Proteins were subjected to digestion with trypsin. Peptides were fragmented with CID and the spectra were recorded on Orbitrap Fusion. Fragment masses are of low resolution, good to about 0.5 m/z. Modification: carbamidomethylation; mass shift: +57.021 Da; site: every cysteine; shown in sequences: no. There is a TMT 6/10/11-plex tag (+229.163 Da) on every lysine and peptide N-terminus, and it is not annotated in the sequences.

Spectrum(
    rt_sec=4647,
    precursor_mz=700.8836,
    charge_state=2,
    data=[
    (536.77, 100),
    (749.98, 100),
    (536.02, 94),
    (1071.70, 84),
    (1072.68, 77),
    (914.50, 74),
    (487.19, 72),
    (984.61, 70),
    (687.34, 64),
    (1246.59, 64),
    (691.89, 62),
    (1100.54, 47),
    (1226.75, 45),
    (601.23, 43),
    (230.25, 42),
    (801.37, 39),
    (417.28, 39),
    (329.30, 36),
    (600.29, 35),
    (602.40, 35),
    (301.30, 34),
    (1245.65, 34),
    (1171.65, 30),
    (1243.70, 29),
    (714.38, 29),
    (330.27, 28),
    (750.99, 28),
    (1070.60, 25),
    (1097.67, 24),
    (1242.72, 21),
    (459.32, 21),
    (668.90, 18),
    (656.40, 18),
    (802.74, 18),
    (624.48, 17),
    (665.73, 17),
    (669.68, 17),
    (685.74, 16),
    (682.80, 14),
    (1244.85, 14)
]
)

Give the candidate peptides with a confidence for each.
AGELSPAEIER
ID confidence: 0.99
Next best: none close

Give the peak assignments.
301.30 [b1] | 417.28 [y3] | 459.32 [a3] | 487.19 [b3] | 600.29 [b4] | 687.34 [b5] | 691.89 [precursor-H2O^2+] | 714.38 [y6] | 801.37 [y7] | 914.50 [y8] | 984.61 [b8] | 1097.67 [b9] | 1100.54 [y10] | 1226.75 [b10]

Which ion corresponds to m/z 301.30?
m/z 301.30 is due to b1, that is, the first residue (A), charge 1+.

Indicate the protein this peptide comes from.
40S ribosomal protein S18 (PAPYR_10026, A0ABQ8U6V7), residues 112 to 122.

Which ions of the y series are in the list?
y3, y6, y7, y8 and y10.